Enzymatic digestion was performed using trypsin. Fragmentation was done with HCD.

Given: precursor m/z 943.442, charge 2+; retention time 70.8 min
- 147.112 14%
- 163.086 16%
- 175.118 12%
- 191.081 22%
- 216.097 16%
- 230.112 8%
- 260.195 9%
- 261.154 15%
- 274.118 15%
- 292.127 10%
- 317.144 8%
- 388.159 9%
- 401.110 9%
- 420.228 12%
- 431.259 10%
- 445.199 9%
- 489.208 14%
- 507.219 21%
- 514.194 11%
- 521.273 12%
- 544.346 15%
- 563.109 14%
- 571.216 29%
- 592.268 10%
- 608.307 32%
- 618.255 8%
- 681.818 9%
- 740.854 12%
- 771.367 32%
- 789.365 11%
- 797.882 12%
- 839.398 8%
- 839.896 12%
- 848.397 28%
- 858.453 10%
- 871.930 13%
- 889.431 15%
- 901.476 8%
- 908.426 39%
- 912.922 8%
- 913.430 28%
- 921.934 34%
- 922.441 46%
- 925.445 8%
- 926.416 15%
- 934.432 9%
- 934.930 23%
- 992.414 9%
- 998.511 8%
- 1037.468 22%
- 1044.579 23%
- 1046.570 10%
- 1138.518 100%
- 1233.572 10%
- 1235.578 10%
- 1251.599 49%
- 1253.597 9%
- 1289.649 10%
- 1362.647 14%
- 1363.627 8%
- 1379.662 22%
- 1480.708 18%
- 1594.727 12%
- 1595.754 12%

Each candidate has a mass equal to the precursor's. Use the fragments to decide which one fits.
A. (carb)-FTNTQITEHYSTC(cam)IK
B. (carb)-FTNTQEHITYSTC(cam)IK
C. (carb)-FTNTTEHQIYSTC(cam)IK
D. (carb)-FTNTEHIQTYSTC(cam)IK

(carb)-FTNTQITEHYSTC(cam)IK (A). b and y ion matches: 19 for A, 16 for B, 15 for C and 15 for D.

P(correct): 99%
Peak annotations:
- y1, 147.112
- a1, 163.086
- b1, 191.081
- internal-TN, 216.097
- internal-TQ, 230.112
- y2, 260.195
- b2-H2O, 274.118
- b2, 292.127
- internal-TNT, 317.144
- b3-H2O, 388.159
- y3, 420.228
- b4-H2O, 489.208
- b4, 507.219
- y4, 521.273
- y5, 608.307
- b5-NH3, 618.255
- y11-NH3++, 681.818
- y12++, 740.854
- y6, 771.367
- y13-NH3++, 789.365
- y13++, 797.882
- y14-H2O++, 839.398
- y14-NH3++, 839.896
- y14++, 848.397
- y7, 908.426
- p-H2O++, 934.432
- p-NH3++, 934.930
- y8, 1037.468
- y9, 1138.518
- y10-H2O, 1233.572
- y10, 1251.599
- y11-NH3, 1362.647
- y11, 1379.662
- y12, 1480.708
- y13, 1594.727